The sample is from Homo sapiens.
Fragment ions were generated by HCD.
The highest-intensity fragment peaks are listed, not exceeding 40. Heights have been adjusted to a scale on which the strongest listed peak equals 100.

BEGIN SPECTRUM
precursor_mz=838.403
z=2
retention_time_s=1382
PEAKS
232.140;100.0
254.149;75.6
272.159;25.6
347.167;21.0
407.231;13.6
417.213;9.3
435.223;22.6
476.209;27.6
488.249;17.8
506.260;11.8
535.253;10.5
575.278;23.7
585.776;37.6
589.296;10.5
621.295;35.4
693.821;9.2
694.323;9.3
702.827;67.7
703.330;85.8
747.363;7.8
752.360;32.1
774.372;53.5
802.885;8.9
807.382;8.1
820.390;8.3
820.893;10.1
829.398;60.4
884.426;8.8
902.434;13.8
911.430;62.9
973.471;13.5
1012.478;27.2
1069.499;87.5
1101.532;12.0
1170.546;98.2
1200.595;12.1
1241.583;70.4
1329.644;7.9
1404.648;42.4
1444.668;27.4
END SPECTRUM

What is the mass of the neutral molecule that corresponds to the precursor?
The expression (m/z − 1.00728) × 2 evaluates to 1674.791 Da.

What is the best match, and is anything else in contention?
ATVYATGTHAQVEDGR 99%

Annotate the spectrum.
232.140: y2
254.149: b3-H2O
272.159: b3
347.167: y3
407.231: a4
417.213: b4-H2O
435.223: b4
476.209: y4
488.249: b5-H2O
506.260: b5
535.253: y10++
575.278: y5
585.776: y11++
589.296: b6-H2O
621.295: y12++
693.821: y13-H2O++
694.323: y13-H2O++ iso1
702.827: y13++
703.330: y6
747.363: b8-H2O
752.360: y14++
774.372: y7
802.885: y15++
829.398: p-H2O++
884.426: b9-H2O
902.434: b9
911.430: y8
973.471: b10
1012.478: y9
1069.499: y10
1101.532: b11
1170.546: y11
1200.595: b12
1241.583: y12
1329.644: b13
1404.648: y13
1444.668: b14